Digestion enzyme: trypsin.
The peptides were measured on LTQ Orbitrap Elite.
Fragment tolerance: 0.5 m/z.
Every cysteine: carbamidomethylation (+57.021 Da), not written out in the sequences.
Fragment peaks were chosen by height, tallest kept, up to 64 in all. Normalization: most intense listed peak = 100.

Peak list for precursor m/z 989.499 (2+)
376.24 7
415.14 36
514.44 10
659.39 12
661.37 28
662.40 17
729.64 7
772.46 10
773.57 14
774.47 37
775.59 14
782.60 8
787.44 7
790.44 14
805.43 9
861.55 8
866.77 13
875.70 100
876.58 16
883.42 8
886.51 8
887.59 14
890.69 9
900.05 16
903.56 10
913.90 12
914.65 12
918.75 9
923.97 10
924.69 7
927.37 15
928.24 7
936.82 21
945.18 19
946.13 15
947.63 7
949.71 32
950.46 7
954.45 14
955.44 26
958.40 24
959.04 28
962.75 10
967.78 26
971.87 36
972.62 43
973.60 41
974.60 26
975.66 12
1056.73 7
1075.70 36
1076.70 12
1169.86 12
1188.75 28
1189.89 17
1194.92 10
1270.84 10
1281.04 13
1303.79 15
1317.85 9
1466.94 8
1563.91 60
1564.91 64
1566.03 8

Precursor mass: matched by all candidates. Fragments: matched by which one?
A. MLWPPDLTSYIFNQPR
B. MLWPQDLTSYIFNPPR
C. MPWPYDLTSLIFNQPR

C, sequence MPWPYDLTSLIFNQPR. In terms of matched b and y ions, the counts are 6 for A, 3 for B and 17 for C.

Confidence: 0.99
Interpreted peaks: {"b3+": 415.14, "y4+": 514.44, "y5+": 661.37, "b6-H2O+": 772.46, "y13-H2O++": 773.57, "y6+": 774.47, "y6+ 13C": 775.59, "y13++": 782.60, "b6+": 790.44, "y14++": 875.70, "b7-NH3+": 886.51, "y7+": 887.59, "b7+": 903.56, "y15++": 923.97, "y8+": 974.60, "y8+ 13C": 975.66, "y9+": 1075.70, "y9+ 13C": 1076.70, "y10+": 1188.75, "y10+ 13C": 1189.89, "y11+": 1303.79, "b11+": 1317.85, "y12+": 1466.94, "y13+": 1563.91, "y13+ 13C": 1564.91}